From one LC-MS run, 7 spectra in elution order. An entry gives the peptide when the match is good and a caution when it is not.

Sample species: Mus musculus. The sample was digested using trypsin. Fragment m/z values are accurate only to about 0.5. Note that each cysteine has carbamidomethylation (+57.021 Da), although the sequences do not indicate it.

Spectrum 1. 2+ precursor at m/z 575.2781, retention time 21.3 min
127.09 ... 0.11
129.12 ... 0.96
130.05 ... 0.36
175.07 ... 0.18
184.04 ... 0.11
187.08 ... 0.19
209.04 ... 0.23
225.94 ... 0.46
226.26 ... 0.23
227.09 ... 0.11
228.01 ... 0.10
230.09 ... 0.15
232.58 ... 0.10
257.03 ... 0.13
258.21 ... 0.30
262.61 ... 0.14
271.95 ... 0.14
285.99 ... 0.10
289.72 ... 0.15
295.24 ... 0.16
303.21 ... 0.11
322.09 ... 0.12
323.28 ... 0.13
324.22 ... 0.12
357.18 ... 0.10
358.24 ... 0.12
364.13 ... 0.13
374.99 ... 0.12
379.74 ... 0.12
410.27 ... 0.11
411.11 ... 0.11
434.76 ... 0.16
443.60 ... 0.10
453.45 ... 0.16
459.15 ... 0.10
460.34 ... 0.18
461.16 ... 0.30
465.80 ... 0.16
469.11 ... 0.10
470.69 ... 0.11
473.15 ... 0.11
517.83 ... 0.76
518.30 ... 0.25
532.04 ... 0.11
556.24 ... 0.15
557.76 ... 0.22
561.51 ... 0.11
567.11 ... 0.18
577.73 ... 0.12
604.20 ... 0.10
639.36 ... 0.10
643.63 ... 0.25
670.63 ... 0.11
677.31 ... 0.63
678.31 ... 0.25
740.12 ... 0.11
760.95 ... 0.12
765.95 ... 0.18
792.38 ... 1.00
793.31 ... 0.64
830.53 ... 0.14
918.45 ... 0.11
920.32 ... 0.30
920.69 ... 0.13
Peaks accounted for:
- y1 +R, 175.07
- y6, 677.31
- y7 +D, 792.38
- y8 +K, 920.32
- y9^2+ +N[Deamidated], 518.30
- b2 +NN[Deamidated], 230.09
- b3 +K, 358.24
- b4 +D, 473.15
- y6 M+1, 678.31
- y7 M+1, 793.31
Top candidate: NN[Deamidated]KDSNSLTR
Assignment confidence: weak
Alternative assignments: N[Deamidated]NKDSNSLTR, weak
The doubt is over which residue is modified.
Precursor neutral mass: 1148.542 Da

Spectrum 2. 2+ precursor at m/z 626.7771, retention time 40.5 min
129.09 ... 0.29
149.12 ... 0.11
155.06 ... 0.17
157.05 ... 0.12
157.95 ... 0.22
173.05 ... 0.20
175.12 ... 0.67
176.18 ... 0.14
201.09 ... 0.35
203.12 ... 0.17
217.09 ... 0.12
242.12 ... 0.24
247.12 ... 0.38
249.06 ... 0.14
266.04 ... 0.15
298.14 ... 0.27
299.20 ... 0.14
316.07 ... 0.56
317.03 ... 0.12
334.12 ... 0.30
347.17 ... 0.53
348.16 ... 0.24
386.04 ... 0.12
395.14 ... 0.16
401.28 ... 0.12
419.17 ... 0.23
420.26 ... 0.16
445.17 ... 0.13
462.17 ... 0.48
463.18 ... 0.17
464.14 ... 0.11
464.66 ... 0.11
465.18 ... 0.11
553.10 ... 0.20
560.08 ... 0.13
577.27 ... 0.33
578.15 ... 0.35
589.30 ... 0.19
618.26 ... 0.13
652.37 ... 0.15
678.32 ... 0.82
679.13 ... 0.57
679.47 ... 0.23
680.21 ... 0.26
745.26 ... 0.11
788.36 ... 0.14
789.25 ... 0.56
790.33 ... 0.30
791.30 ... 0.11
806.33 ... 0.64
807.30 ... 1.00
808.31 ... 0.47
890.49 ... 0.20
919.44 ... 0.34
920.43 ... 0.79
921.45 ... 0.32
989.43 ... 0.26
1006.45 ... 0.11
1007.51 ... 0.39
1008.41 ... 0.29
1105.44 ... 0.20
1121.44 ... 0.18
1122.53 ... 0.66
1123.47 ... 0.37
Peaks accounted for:
- y1 +R, 175.12
- y3 +TA, 347.17
- y4 +D, 462.17
- y5 +D, 577.27
- y6 +T, 678.32
- y7 +Q, 806.33
- y8 +L, 919.44
- y9 +S, 1006.45
- y10 +N[Deamidated], 1121.44
- b2 +MN[Deamidated], 247.12
- b3 +S, 334.12
- b9, 1007.51
- y1-H2O, 157.05
- y4-NH3, 445.17
- y7-H2O, 788.36
- b3-H2O, 316.07
- a4, 419.17
- b9-H2O or y9-NH3, 989.43
- y4 M+1, 463.18
- b9 M+1, 1008.41
Top candidate: MN[Deamidated]SLQTDDTAR
Assignment confidence: strong
Precursor neutral mass: 1251.540 Da

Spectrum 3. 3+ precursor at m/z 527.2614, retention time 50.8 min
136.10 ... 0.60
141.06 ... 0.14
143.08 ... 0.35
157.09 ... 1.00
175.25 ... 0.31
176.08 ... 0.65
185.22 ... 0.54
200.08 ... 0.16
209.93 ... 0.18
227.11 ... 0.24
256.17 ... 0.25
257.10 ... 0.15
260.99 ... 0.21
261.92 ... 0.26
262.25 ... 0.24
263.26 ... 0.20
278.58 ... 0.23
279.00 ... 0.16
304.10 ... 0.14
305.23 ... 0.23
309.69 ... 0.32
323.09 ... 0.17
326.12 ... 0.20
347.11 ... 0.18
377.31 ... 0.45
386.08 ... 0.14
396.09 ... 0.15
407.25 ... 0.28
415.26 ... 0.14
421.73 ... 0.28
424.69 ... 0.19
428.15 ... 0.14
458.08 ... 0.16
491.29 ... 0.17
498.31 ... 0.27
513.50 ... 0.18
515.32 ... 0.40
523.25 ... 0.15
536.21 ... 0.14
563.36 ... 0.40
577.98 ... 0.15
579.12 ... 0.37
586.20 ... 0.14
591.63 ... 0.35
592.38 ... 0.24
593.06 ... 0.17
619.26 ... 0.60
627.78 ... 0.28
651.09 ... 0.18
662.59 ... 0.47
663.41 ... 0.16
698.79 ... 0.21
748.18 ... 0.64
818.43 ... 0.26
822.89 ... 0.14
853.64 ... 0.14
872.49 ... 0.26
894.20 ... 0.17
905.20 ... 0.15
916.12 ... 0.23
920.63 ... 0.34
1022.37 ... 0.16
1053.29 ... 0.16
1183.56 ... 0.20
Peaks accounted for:
- y1 +R, 175.25
- y2 +S, 261.92
- y3 +N[Deamidated], 377.31
- y4 +N, 491.29
- y5 +K, 619.26
- y6 +E, 748.18
- y7^2+ +V, 424.69
- y9^2+ +YD, 563.36
- y10^2+ +G, 591.63
- y11^2+ +A, 627.78
- y12^2+ +A, 662.59
- y13^2+ +A, 698.79
- b2 +AL, 185.22
- b3 +A, 256.17
- b7^2+, 309.69
- a2 or y1-H2O, 157.09
- immonium Y, 136.10
Top candidate: ALAAAGYDVEKNN[Deamidated]SR
Assignment confidence: moderate
Alternative assignments: ALAAAGYDVEKN[Deamidated]NSR, very weak
The doubt is over which residue is modified.
Precursor neutral mass: 1578.762 Da

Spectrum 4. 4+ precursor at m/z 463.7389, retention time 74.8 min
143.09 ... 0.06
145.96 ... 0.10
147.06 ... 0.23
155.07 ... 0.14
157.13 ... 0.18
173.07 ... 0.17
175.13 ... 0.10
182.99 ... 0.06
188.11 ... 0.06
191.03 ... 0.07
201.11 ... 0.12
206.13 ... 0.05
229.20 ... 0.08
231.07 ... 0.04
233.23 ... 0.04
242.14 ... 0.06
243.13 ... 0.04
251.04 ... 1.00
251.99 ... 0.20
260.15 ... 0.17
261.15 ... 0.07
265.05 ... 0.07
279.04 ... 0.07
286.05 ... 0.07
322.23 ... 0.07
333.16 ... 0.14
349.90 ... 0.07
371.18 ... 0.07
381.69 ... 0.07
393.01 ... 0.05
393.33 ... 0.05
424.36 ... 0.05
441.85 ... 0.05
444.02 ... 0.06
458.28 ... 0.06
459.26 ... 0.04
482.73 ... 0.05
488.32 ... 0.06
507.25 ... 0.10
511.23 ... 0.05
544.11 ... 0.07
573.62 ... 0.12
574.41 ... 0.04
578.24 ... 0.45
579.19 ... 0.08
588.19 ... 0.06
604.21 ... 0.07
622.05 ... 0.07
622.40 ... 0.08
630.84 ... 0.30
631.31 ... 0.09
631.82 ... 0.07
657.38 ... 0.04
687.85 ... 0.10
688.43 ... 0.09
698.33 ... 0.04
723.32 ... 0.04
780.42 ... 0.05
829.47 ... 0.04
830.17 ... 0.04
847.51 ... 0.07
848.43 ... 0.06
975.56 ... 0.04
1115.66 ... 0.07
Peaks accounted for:
- y1 +K, 147.06
- y2 +L, 260.15
- y5 +NTE, 604.21
- y7 +DK, 847.51
- y8 +K, 975.56
- y8^2+, 488.32
- y10^2+ +GL, 573.62
- y11^2+ +N[Deamidated], 630.84
- y12^2+ +L, 687.85
- b2 +DY, 279.04
- y2-H2O, 242.14
- y3-H2O, 371.18
- y7-H2O, 829.47
- a2, 251.04
Top candidate: DYEALN[Deamidated]GLKDKNTELK
Assignment confidence: strong
Precursor neutral mass: 1850.926 Da

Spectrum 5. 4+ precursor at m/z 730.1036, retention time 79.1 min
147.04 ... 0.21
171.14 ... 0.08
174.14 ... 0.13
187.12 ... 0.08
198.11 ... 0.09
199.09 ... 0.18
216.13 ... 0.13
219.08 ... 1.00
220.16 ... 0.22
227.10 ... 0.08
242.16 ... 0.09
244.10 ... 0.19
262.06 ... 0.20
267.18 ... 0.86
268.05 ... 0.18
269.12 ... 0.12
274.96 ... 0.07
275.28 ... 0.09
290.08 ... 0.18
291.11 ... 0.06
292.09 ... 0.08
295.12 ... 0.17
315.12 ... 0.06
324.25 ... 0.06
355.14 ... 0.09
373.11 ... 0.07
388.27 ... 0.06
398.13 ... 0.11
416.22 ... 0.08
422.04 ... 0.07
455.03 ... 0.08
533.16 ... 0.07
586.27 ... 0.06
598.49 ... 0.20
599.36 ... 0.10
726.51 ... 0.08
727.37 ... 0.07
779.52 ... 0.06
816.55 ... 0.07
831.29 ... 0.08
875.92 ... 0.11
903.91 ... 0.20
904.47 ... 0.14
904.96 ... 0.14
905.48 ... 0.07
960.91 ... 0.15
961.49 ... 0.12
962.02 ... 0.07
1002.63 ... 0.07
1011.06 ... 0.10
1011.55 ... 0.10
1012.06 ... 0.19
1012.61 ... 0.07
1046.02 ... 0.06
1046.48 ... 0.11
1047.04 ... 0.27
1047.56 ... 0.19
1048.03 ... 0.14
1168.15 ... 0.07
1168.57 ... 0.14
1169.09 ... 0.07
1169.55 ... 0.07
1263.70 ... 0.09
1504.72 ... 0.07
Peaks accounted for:
- y1 +K, 147.04
- y2 +K, 275.28
- y3 +L, 388.27
- y5 +PL, 598.49
- y6 +K, 726.51
- y12, 1504.72
- y15^2+ +SSK, 903.91
- y16^2+ +I, 960.91
- y17^2+ +T, 1011.06
- y18^2+ +A, 1047.04
- b2 +YM, 295.12
- b3 +C, 455.03
- b3-H2O^2+, 219.08
- a2, 267.18
- y5 M+1, 599.36
Top candidate: YMCENQATISSKLQ[Deamidated]TCCDKPLLKK
Assignment confidence: very weak
Precursor neutral mass: 2916.385 Da

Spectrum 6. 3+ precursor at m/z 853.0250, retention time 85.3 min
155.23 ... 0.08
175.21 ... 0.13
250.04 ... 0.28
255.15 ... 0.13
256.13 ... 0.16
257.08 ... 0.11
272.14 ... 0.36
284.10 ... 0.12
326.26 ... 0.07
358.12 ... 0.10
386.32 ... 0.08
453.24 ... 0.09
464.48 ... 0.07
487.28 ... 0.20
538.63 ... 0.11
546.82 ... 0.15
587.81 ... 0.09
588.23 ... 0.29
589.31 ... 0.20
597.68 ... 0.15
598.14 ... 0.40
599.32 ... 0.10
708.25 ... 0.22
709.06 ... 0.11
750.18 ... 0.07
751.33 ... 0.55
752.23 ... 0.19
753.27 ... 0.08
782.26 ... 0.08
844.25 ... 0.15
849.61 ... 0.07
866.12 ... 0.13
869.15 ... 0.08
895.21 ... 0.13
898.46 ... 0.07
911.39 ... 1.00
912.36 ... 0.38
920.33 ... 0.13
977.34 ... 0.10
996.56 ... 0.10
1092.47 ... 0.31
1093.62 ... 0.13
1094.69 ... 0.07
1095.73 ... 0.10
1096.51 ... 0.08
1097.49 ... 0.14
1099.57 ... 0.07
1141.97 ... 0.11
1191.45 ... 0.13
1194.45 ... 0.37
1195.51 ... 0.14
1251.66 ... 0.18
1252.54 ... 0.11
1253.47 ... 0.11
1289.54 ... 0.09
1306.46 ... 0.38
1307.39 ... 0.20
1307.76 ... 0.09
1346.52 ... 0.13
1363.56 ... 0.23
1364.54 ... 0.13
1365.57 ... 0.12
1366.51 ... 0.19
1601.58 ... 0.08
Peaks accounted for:
- y1 +R, 175.21
- y2 +P, 272.14
- y3 +N, 386.32
- y4 +T, 487.28
- y5 +T, 588.23
- y6 +Y, 751.33
- y7 +C, 911.39
- y8 +W, 1097.49
- y9 +P, 1194.45
- y9^2+, 598.14
- y10 +G, 1251.66
- y11 +N[Deamidated], 1366.51
- b5, 708.25
- b7 +PD, 920.33
- b8 +G, 977.34
- b9 +D, 1092.47
- b9^2+, 546.82
- b10 +V, 1191.45
- b11 +N[Deamidated], 1306.46
- b12 +G, 1363.56
- y2-NH3, 255.15
- b12-NH3, 1346.52
- a2, 250.04
- b5 M+1, 709.06
- y6 M+1, 752.23
- y7 M+1, 912.36
- b9 M+1, 1093.62
- y9 M+1, 1195.51
- y10 M+1, 1252.54
- b11 M+1, 1307.39
- b12 M+1, 1364.54
Top candidate: NYCRNPDGDVN[Deamidated]GPWCYTTNPR
Assignment confidence: strong
Precursor neutral mass: 2556.053 Da

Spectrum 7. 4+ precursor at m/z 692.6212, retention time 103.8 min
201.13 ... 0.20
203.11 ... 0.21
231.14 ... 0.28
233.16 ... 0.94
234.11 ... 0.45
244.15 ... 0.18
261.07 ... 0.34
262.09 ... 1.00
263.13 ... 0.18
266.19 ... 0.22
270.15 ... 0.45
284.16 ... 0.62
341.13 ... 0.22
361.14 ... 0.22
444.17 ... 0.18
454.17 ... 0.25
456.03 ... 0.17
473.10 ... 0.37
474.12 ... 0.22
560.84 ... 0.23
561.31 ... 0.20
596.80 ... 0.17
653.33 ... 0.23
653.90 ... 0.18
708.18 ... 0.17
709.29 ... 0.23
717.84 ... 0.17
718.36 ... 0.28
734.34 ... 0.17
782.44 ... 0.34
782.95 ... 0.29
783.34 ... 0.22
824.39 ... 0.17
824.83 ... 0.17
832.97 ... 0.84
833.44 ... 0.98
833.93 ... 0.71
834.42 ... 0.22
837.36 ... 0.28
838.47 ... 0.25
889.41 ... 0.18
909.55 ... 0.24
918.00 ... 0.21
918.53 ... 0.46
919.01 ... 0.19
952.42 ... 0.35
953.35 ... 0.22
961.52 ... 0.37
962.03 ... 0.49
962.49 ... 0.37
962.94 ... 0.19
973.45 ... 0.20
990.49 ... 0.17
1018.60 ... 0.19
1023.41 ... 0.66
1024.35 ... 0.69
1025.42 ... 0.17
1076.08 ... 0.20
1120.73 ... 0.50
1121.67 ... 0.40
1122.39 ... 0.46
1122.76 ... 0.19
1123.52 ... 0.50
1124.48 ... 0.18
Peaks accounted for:
- y2 +HK, 284.16
- y4 +AV, 454.17
- y7 +LSK, 782.44
- y10 +PLK, 1120.73
- y10^2+, 560.84
- y13^2+ +ENA, 718.36
- y14^2+ +E, 782.95
- y15^2+ +T, 833.44
- y16^2+ +I, 889.41
- y17^2+ +G, 918.00
- y18^2+ +S, 962.03
- y20^2+ +DL, 1076.08
- b2 +IF, 261.07
- b10, 990.49
- b16^2+, 824.83
- b10-NH3, 973.45
- a2, 233.16
- y10 M+1, 1121.67
Top candidate: IFNN[Deamidated]GADLSGITEENAPLKLSKAVHK
Assignment confidence: weak
Alternative assignments: IFNNGADLSGITEEN[Deamidated]APLKLSKAVHK, very weak; IFN[Deamidated]NGADLSGITEENAPLKLSKAVHK, very weak
Precursor neutral mass: 2766.456 Da